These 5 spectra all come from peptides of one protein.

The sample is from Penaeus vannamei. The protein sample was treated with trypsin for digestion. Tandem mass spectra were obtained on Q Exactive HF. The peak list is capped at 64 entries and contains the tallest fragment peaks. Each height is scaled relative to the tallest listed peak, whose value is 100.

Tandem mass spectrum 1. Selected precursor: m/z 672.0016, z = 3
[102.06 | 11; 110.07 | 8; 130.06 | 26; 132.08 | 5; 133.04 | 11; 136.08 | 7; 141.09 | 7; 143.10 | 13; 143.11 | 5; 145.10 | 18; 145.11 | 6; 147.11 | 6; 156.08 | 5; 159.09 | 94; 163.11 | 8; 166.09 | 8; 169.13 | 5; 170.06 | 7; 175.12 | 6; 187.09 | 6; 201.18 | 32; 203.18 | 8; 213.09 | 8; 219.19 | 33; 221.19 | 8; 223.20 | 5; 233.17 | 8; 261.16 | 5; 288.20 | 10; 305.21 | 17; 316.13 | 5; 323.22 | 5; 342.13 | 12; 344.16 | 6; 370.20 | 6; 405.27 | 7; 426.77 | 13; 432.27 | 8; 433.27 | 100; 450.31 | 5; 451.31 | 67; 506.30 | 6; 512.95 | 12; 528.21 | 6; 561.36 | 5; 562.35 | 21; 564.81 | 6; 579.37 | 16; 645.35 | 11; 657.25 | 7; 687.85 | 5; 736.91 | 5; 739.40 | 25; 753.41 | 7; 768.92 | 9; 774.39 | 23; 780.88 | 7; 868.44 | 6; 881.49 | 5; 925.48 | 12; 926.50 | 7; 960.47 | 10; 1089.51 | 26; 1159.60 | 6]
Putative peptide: (itraq8)-QPDEWEWC(cam)QK(itraq8) (99%)
Fragment matches:
[102.06 | 11 imm E; 110.07 | 8 unassigned; 130.06 | 26 unassigned; 132.08 | 5 unassigned; 133.04 | 11 imm C(cam); 136.08 | 7 unassigned; 141.09 | 7 unassigned; 143.10 | 13 unassigned; 143.11 | 5 unassigned; 145.10 | 18 unassigned; 145.11 | 6 unassigned; 147.11 | 6 unassigned; 156.08 | 5 unassigned; 159.09 | 94 imm W; 163.11 | 8 unassigned; 166.09 | 8 unassigned; 169.13 | 5 unassigned; 170.06 | 7 unassigned; 175.12 | 6 unassigned; 187.09 | 6 unassigned; 201.18 | 32 unassigned; 203.18 | 8 unassigned; 213.09 | 8 internal PD; 219.19 | 33 unassigned; 221.19 | 8 unassigned; 223.20 | 5 unassigned; 233.17 | 8 unassigned; 261.16 | 5 unassigned; 288.20 | 10 unassigned; 305.21 | 17 cleaved tag; 316.13 | 5 internal EW; 323.22 | 5 unassigned; 342.13 | 12 internal PDE; 344.16 | 6 unassigned; 370.20 | 6 y3^2; 405.27 | 7 a1; 426.77 | 13 unassigned; 432.27 | 8 unassigned; 433.27 | 100 b1; 450.31 | 5 unassigned; 451.31 | 67 y1; 506.30 | 6 unassigned; 512.95 | 12 unassigned; 528.21 | 6 internal PDEW; 561.36 | 5 y2-H2O; 562.35 | 21 y2-NH3; 564.81 | 6 unassigned; 579.37 | 16 y2; 645.35 | 11 b3; 657.25 | 7 internal PDEWE; 687.85 | 5 unassigned; 736.91 | 5 unassigned; 739.40 | 25 y3; 753.41 | 7 unassigned; 768.92 | 9 unassigned; 774.39 | 23 b4; 780.88 | 7 unassigned; 868.44 | 6 unassigned; 881.49 | 5 unassigned; 925.48 | 12 y4; 926.50 | 7 unassigned; 960.47 | 10 b5; 1089.51 | 26 b6; 1159.60 | 6 unassigned]

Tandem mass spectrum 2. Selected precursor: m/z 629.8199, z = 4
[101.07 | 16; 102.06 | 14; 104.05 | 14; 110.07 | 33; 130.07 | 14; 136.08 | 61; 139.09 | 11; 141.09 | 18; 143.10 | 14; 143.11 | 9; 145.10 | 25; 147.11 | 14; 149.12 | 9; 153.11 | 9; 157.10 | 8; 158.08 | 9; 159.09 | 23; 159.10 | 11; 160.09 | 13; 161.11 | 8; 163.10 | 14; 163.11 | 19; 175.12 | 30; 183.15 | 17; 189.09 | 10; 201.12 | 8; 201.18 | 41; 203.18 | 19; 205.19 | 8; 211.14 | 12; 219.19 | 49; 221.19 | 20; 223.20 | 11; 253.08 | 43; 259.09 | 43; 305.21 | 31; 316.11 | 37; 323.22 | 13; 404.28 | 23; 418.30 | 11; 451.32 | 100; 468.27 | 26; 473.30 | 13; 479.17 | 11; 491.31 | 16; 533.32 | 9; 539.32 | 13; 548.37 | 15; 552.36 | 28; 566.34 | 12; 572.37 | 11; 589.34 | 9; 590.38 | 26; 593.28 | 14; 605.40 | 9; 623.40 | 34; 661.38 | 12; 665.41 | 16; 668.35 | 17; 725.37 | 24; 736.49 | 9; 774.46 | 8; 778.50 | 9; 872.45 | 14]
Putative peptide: (itraq8)-YAEGFNTDMGDQFIATK(itraq8) (99%)
Fragment matches:
[101.07 | 16 imm Q; 102.06 | 14 imm E; 104.05 | 14 imm M; 110.07 | 33 unassigned; 130.07 | 14 unassigned; 136.08 | 61 imm Y; 139.09 | 11 unassigned; 141.09 | 18 unassigned; 143.10 | 14 unassigned; 143.11 | 9 unassigned; 145.10 | 25 unassigned; 147.11 | 14 unassigned; 149.12 | 9 unassigned; 153.11 | 9 unassigned; 157.10 | 8 unassigned; 158.08 | 9 unassigned; 159.09 | 23 unassigned; 159.10 | 11 unassigned; 160.09 | 13 unassigned; 161.11 | 8 unassigned; 163.10 | 14 unassigned; 163.11 | 19 unassigned; 175.12 | 30 unassigned; 183.15 | 17 unassigned; 189.09 | 10 unassigned; 201.12 | 8 unassigned; 201.18 | 41 unassigned; 203.18 | 19 unassigned; 205.19 | 8 unassigned; 211.14 | 12 unassigned; 219.19 | 49 unassigned; 221.19 | 20 unassigned; 223.20 | 11 unassigned; 253.08 | 43 unassigned; 259.09 | 43 unassigned; 305.21 | 31 unassigned; 316.11 | 37 unassigned; 323.22 | 13 unassigned; 404.28 | 23 unassigned; 418.30 | 11 unassigned; 451.32 | 100 y1; 468.27 | 26 b1; 473.30 | 13 unassigned; 479.17 | 11 unassigned; 491.31 | 16 unassigned; 533.32 | 9 unassigned; 539.32 | 13 b2; 548.37 | 15 unassigned; 552.36 | 28 y2; 566.34 | 12 unassigned; 572.37 | 11 unassigned; 589.34 | 9 unassigned; 590.38 | 26 unassigned; 593.28 | 14 unassigned; 605.40 | 9 y3-H2O; 623.40 | 34 y3; 661.38 | 12 unassigned; 665.41 | 16 unassigned; 668.35 | 17 b3; 725.37 | 24 b4; 736.49 | 9 y4; 774.46 | 8 unassigned; 778.50 | 9 unassigned; 872.45 | 14 b5]

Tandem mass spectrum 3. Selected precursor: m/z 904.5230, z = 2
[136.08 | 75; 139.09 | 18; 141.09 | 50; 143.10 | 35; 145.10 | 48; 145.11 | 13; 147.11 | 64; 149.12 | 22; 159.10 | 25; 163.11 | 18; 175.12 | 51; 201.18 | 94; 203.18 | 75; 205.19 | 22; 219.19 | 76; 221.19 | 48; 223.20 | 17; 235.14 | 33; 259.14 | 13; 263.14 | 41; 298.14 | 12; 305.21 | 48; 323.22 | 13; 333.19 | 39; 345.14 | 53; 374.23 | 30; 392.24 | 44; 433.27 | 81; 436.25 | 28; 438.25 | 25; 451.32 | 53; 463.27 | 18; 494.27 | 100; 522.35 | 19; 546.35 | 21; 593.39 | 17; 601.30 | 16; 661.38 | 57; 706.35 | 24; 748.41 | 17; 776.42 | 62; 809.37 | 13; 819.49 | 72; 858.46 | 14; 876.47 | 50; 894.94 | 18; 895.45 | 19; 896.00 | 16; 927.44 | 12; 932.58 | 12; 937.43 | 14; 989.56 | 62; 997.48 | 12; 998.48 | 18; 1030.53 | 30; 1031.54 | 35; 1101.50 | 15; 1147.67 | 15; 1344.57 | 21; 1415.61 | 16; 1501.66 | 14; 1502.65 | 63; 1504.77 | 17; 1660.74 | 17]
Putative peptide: (itraq8)-QLDSQLPEAAK(itraq8) (99%)
Fragment matches:
[136.08 | 75 unassigned; 139.09 | 18 unassigned; 141.09 | 50 unassigned; 143.10 | 35 unassigned; 145.10 | 48 unassigned; 145.11 | 13 unassigned; 147.11 | 64 unassigned; 149.12 | 22 unassigned; 159.10 | 25 unassigned; 163.11 | 18 unassigned; 175.12 | 51 unassigned; 201.18 | 94 unassigned; 203.18 | 75 unassigned; 205.19 | 22 unassigned; 219.19 | 76 unassigned; 221.19 | 48 unassigned; 223.20 | 17 unassigned; 235.14 | 33 unassigned; 259.14 | 13 unassigned; 263.14 | 41 unassigned; 298.14 | 12 internal PEA; 305.21 | 48 unassigned; 323.22 | 13 unassigned; 333.19 | 39 unassigned; 345.14 | 53 unassigned; 374.23 | 30 unassigned; 392.24 | 44 unassigned; 433.27 | 81 b1; 436.25 | 28 unassigned; 438.25 | 25 unassigned; 451.32 | 53 y1; 463.27 | 18 unassigned; 494.27 | 100 unassigned; 522.35 | 19 y2; 546.35 | 21 b2; 593.39 | 17 y3; 601.30 | 16 unassigned; 661.38 | 57 b3; 706.35 | 24 unassigned; 748.41 | 17 b4; 776.42 | 62 unassigned; 809.37 | 13 unassigned; 819.49 | 72 y5; 858.46 | 14 b5-H2O; 876.47 | 50 b5; 894.94 | 18 unassigned; 895.45 | 19 unassigned; 896.00 | 16 precursor-NH3^2; 927.44 | 12 unassigned; 932.58 | 12 y6; 937.43 | 14 unassigned; 989.56 | 62 b6; 997.48 | 12 unassigned; 998.48 | 18 unassigned; 1030.53 | 30 unassigned; 1031.54 | 35 unassigned; 1101.50 | 15 unassigned; 1147.67 | 15 y8; 1344.57 | 21 unassigned; 1415.61 | 16 unassigned; 1501.66 | 14 unassigned; 1502.65 | 63 unassigned; 1504.77 | 17 unassigned; 1660.74 | 17 unassigned]

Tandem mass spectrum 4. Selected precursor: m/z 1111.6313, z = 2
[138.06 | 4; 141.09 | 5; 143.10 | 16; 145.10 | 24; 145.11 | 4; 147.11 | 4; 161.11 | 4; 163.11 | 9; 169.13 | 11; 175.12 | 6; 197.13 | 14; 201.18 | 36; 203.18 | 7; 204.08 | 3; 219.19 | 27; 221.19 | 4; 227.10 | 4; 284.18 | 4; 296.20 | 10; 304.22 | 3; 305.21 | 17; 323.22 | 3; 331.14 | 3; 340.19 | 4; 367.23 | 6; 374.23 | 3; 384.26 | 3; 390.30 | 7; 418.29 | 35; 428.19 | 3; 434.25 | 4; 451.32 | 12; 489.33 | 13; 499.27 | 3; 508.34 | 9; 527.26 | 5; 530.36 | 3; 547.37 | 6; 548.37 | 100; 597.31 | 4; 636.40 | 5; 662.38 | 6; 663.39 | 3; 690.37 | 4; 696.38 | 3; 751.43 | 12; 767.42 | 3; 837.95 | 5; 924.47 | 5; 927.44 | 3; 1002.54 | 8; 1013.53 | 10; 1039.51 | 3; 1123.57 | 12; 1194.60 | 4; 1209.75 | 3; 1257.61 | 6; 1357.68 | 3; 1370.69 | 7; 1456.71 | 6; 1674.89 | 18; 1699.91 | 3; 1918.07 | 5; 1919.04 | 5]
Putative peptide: (itraq8)-IAFDFDK(itraq8)NDPK(itraq8) (99%)
Fragment matches:
[138.06 | 4 unassigned; 141.09 | 5 unassigned; 143.10 | 16 unassigned; 145.10 | 24 unassigned; 145.11 | 4 unassigned; 147.11 | 4 unassigned; 161.11 | 4 unassigned; 163.11 | 9 unassigned; 169.13 | 11 unassigned; 175.12 | 6 unassigned; 197.13 | 14 unassigned; 201.18 | 36 unassigned; 203.18 | 7 unassigned; 204.08 | 3 unassigned; 219.19 | 27 unassigned; 221.19 | 4 unassigned; 227.10 | 4 unassigned; 284.18 | 4 unassigned; 296.20 | 10 unassigned; 304.22 | 3 unassigned; 305.21 | 17 cleaved tag; 323.22 | 3 unassigned; 331.14 | 3 unassigned; 340.19 | 4 unassigned; 367.23 | 6 unassigned; 374.23 | 3 unassigned; 384.26 | 3 unassigned; 390.30 | 7 a1; 418.29 | 35 b1; 428.19 | 3 unassigned; 434.25 | 4 unassigned; 451.32 | 12 y1; 489.33 | 13 b2; 499.27 | 3 unassigned; 508.34 | 9 unassigned; 527.26 | 5 unassigned; 530.36 | 3 y2-H2O; 547.37 | 6 unassigned; 548.37 | 100 y2; 597.31 | 4 unassigned; 636.40 | 5 b3; 662.38 | 6 internal DK(itraq8)N; 663.39 | 3 y3; 690.37 | 4 unassigned; 696.38 | 3 unassigned; 751.43 | 12 b4; 767.42 | 3 unassigned; 837.95 | 5 b9^2; 924.47 | 5 unassigned; 927.44 | 3 unassigned; 1002.54 | 8 unassigned; 1013.53 | 10 b6; 1039.51 | 3 unassigned; 1123.57 | 12 unassigned; 1194.60 | 4 unassigned; 1209.75 | 3 y5; 1257.61 | 6 unassigned; 1357.68 | 3 unassigned; 1370.69 | 7 unassigned; 1456.71 | 6 unassigned; 1674.89 | 18 b9; 1699.91 | 3 unassigned; 1918.07 | 5 unassigned; 1919.04 | 5 unassigned]

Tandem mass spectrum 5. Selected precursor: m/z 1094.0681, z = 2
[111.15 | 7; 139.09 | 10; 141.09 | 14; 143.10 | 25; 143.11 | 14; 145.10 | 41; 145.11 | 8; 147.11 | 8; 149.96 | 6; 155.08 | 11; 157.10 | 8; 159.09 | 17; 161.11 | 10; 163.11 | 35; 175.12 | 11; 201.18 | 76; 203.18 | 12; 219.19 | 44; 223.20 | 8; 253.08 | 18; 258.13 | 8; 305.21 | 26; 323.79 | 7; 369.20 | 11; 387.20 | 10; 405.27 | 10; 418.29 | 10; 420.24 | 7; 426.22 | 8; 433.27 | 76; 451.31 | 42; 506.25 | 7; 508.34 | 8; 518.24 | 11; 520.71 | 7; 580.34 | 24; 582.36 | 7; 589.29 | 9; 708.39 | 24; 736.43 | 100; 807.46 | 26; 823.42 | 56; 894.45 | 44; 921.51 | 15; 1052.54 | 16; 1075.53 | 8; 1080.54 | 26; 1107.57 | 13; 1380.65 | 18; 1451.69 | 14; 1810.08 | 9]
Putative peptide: (itraq8)-QFQDAWWNAPGMK(itraq8) (99%)
Fragment matches:
[111.15 | 7 unassigned; 139.09 | 10 unassigned; 141.09 | 14 unassigned; 143.10 | 25 unassigned; 143.11 | 14 unassigned; 145.10 | 41 unassigned; 145.11 | 8 unassigned; 147.11 | 8 unassigned; 149.96 | 6 unassigned; 155.08 | 11 internal PG; 157.10 | 8 unassigned; 159.09 | 17 imm W; 161.11 | 10 unassigned; 163.11 | 35 unassigned; 175.12 | 11 unassigned; 201.18 | 76 unassigned; 203.18 | 12 unassigned; 219.19 | 44 unassigned; 223.20 | 8 unassigned; 253.08 | 18 unassigned; 258.13 | 8 unassigned; 305.21 | 26 unassigned; 323.79 | 7 unassigned; 369.20 | 11 unassigned; 387.20 | 10 unassigned; 405.27 | 10 a1; 418.29 | 10 unassigned; 420.24 | 7 unassigned; 426.22 | 8 unassigned; 433.27 | 76 b1; 451.31 | 42 y1; 506.25 | 7 unassigned; 508.34 | 8 unassigned; 518.24 | 11 unassigned; 520.71 | 7 unassigned; 580.34 | 24 b2; 582.36 | 7 y2; 589.29 | 9 unassigned; 708.39 | 24 b3; 736.43 | 100 y4; 807.46 | 26 y5; 823.42 | 56 b4; 894.45 | 44 b5; 921.51 | 15 y6; 1052.54 | 16 a6; 1075.53 | 8 unassigned; 1080.54 | 26 b6; 1107.57 | 13 y7; 1380.65 | 18 b8; 1451.69 | 14 b9; 1810.08 | 9 unassigned]

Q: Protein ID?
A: NADH dehydrogenase [ubiquinone] 1 alpha subcomplex subunit 10, mitochondrial (C7M84_017349, A0A3R7SKG8).

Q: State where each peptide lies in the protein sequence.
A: QLDSQLPEAAK (151-161), IAFDFDKNDPK (328-338), QPDEWEWCQK (344-353), QFQDAWWNAPGMK (387-399), YAEGFNTDMGDQFIATK (400-416).

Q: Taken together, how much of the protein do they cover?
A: covered=62; length=421 residues; coverage=15%